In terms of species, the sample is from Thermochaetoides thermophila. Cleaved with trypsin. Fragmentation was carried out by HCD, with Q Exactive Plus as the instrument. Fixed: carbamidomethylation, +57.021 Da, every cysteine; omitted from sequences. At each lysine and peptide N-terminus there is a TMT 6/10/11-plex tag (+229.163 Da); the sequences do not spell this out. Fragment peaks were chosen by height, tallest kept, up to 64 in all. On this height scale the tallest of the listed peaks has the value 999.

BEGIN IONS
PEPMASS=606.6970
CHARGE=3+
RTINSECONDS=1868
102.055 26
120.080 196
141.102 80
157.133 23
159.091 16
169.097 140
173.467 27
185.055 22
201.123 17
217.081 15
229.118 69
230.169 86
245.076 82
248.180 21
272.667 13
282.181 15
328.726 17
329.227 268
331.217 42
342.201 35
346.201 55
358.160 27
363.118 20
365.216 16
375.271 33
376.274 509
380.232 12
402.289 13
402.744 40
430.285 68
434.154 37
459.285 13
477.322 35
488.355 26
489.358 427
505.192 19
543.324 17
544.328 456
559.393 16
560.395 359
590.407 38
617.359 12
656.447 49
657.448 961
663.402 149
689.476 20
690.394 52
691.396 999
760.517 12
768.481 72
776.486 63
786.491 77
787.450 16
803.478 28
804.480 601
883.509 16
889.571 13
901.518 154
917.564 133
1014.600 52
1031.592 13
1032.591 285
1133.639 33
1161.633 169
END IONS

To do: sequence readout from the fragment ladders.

With m/z 606.6970 and charge 3+, the precursor has a neutral mass of 1817.069 Da.

Reading the y ions from the C-terminus, with water plus a proton (19.018) as the start:
y1 376.274: +357.256 = K(+229.16)
y2 489.358: +113.084 = L/I
y3 560.395: +71.037 = A
y4 657.448: +97.053 = P
y5 786.491: +129.043 = E
y6 901.518: +115.027 = D
y7 1014.600: +113.082 = L/I
MH+ minus the last y ion: 803.48 = residues left unassigned

b series read N-terminus first; origin at a proton (1.007):
b1 331.217: +330.210 = T with the terminal +229.16
b2 430.285: +99.068 = V
b3 544.328: +114.043 = N
b4 691.396: +147.068 = F
b5 804.480: +113.084 = L/I
b6 917.564: +113.084 = L/I
b7 1032.591: +115.027 = D
b8 1161.633: +129.042 = E

The peptide TVNFLLDEPAIK is the match, with a theoretical mass of 1817.070 Da. These steps cannot tell L from I.

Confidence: 99%
Interpreted peaks: {"102.055": "E immonium", "120.080": "F immonium", "141.102": "internal-PA-CO", "169.097": "internal-PA", "201.123": "internal-LD-CO", "217.081": "internal-DE-CO", "229.118": "internal-LD", "230.169": "cleaved tag", "245.076": "internal-DE", "282.181": "internal-PAI", "329.227": "y4^2", "331.217": "b1", "342.201": "internal-LLD", "358.160": "internal-LDE", "376.274": "y1", "402.289": "a2", "430.285": "b2", "489.358": "y2", "544.328": "b3", "560.395": "y3", "657.448": "y4", "663.402": "a4", "691.396": "b4", "768.481": "y5-H2O", "776.486": "a5", "786.491": "y5", "787.450": "b5-NH3", "804.480": "b5", "883.509": "y6-H2O", "889.571": "a6", "901.518": "y6", "917.564": "b6", "1014.600": "y7", "1032.591": "b7", "1133.639": "a8", "1161.633": "b8"}